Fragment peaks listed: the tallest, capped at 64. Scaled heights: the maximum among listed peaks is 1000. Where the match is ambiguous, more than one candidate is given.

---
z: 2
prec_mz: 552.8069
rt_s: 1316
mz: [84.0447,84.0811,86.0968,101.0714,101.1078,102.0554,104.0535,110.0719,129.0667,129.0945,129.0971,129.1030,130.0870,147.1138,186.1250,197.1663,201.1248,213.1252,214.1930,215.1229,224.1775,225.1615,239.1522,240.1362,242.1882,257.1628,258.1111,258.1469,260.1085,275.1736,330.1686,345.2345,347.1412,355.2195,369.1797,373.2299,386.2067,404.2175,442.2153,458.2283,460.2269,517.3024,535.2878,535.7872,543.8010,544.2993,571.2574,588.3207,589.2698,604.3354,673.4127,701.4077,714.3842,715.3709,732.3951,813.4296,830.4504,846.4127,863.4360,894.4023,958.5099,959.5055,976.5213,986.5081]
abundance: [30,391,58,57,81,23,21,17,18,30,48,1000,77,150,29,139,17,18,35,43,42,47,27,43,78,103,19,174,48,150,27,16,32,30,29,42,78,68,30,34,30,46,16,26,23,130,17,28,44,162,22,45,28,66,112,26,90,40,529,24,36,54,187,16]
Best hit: KIMQSLEQK (99%)
Molecular formula: C47H85N13O15S; Explained intensity: 87%; Bonds covered: 8 of 8; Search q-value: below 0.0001; Stretches of unproven order: none
Matched peaks: 84.0447 (E-H2O immonium), 84.0811 (K-NH3 immonium), 86.0968 (L/I immonium), 101.0714 (Q immonium), 101.1078 (a1), 102.0554 (E immonium), 104.0535 (M immonium), 129.1030 (y1-H2O), 130.0870 (y1-NH3), 147.1138 (y1), 201.1248 (internal SL), 214.1930 (a2), 224.1775 (b2-H2O), 225.1615 (b2-NH3), 242.1882 (b2), 257.1628 (y2-H2O), 258.1111 (internal EQ), 258.1469 (y2-NH3), 260.1085 (internal MQ), 275.1736 (y2), 330.1686 (internal SLE), 345.2345 (a3), 347.1412 (internal MQS), 355.2195 (b3-H2O), 373.2299 (b3), 386.2067 (y3-H2O), 404.2175 (y3), 458.2283 (internal QSLE), 460.2269 (internal IMQS), 517.3024 (y4), 544.2993 (prec-NH3++), 588.3207 (b5), 604.3354 (y5), 673.4127 (a6), 701.4077 (b6), 714.3842 (y6-H2O), 715.3709 (y6-NH3), 732.3951 (y6), 813.4296 (b7-NH3), 830.4504 (b7), 846.4127 (y7-NH3), 863.4360 (y7), 958.5099 (b8), 976.5213 (y8)

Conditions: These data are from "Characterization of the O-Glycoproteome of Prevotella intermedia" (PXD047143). The sample derives from Prevotella intermedia ATCC 25611 = DSM 20706. Recorded for this sample: strain: ATCC 25611. The proteins had been digested by trypsin. Acquired on Orbitrap Fusion Lumos.